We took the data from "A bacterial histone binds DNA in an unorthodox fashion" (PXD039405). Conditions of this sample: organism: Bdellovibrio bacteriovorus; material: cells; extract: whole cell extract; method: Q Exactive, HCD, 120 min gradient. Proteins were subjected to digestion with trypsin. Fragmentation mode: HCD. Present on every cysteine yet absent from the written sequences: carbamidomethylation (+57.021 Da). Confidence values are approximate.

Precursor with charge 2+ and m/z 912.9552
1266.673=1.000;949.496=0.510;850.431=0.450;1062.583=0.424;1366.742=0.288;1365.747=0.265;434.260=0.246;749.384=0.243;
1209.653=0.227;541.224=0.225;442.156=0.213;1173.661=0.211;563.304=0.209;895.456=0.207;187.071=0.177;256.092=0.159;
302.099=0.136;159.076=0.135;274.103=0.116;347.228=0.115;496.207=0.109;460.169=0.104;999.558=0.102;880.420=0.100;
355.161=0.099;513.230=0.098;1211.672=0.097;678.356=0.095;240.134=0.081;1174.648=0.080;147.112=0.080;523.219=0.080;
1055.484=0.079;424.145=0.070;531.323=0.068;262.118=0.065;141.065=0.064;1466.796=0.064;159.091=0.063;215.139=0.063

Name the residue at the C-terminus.
K = lysine.

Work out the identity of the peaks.
147.112 y1 +K
347.228 y3 +SL
434.260 y4 +S
563.304 y5 +E
749.384 y6 +W
850.431 y7 +T
949.496 y8 +V
1062.583 y9 +I
1209.653 y10 +F
1266.673 y11 +G
1365.747 y12 +V
1466.796 y13 +T
187.071 b2 +GE
302.099 b3 +D
460.169 b5 +GT
442.156 b5-H2O
541.224 b6-H2O
159.076 a2
274.103 a3
159.091 imm W
1366.742 y12 iso1

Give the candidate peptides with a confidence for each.
GEDGTVGFIVTWESSLK
Chance of being right: 99%

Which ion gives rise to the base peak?
Assignment for m/z 1266.673: y11, i.e. the last 11 residues (GFIVTWESSLK), charge 1+.

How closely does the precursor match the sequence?
Using the theoretical m/z of 912.9543, one obtains an error of +0.9 ppm.

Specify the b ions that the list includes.
b2, b3 and b5.